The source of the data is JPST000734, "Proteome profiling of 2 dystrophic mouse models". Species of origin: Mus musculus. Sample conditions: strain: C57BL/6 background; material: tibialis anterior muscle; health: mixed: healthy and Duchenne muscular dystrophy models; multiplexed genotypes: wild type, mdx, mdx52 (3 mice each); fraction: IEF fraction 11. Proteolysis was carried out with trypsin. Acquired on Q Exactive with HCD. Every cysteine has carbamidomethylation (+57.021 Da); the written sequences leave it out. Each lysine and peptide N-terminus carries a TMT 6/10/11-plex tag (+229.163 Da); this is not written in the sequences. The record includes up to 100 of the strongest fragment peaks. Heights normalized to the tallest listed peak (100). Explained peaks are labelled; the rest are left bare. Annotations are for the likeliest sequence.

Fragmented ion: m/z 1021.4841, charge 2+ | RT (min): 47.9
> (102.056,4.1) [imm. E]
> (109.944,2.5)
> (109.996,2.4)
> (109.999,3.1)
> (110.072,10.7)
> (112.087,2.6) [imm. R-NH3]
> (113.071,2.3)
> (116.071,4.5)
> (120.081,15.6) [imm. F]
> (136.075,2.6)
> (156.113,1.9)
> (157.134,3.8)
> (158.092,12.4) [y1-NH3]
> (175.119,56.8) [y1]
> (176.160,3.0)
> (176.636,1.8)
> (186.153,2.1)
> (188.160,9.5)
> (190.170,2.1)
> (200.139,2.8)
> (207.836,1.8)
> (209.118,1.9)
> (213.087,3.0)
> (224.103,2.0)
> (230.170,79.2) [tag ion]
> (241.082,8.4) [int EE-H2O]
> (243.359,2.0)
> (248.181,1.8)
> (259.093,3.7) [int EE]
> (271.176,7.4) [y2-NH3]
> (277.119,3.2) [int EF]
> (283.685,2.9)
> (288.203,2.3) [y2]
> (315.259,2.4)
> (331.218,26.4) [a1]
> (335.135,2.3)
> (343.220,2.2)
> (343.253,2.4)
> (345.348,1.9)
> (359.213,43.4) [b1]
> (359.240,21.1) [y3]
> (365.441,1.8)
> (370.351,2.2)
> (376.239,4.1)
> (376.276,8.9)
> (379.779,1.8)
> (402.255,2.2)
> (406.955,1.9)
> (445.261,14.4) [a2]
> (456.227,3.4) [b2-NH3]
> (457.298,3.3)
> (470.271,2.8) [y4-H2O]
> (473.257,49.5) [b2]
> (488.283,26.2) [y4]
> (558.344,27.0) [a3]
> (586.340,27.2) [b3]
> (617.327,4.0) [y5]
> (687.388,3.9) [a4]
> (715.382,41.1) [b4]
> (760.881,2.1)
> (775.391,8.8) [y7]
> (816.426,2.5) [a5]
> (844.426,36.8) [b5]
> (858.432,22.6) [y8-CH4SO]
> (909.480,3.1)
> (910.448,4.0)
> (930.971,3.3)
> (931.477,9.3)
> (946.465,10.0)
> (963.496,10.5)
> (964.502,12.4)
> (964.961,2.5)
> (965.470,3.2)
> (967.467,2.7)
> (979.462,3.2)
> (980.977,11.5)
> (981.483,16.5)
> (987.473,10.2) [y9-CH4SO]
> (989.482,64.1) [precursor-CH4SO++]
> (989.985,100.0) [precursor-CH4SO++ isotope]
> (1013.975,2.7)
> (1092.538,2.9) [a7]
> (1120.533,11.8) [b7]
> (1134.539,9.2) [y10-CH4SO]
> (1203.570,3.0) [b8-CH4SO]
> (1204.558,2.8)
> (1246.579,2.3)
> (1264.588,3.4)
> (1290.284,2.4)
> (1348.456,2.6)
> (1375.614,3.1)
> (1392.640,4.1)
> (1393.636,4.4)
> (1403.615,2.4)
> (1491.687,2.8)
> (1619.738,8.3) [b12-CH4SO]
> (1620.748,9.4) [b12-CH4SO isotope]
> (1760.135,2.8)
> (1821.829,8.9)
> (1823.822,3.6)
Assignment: ENIEEFEM(ox)GTEEAIR (confident, 99%)
Error: +1.2 ppm | Bond coverage: 12 of 14 | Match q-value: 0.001 | Protein match: Armadillo repeat-containing protein 6 (Armc6, Q8BNU0)